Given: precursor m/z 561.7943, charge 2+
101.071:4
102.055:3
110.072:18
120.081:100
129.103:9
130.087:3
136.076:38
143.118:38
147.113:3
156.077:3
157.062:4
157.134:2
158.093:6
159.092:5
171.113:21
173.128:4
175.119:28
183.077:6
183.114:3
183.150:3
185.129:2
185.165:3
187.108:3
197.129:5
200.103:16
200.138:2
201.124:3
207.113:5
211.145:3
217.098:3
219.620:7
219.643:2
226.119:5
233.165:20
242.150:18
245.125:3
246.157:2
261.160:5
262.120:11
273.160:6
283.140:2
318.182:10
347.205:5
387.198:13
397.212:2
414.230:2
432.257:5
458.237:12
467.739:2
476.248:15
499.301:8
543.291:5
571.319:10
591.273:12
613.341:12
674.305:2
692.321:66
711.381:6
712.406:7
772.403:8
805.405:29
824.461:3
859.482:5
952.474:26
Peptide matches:
#1 GIFLTDETAR	0.75
#2 GLFLTDETAR	0.25
Annotation for the first candidate: 120.081 F immonium; 692.321 y6; 143.118 a2; 805.405 y7; 175.119 y1; 952.474 y8; 171.113 b2; 233.165 int IF-CO; 476.248 y4; 591.273 y5; 458.237 y4-H2O; 318.182 b3; 158.093 y1-NH3; 261.160 int IF; 347.205 y3; 102.055 E immonium; 467.739 y8-H2O^2; 674.305 y6-H2O; 246.157 y2

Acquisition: Proteolytic enzyme: trypsin. Measurements were performed with Q Exactive as the instrument.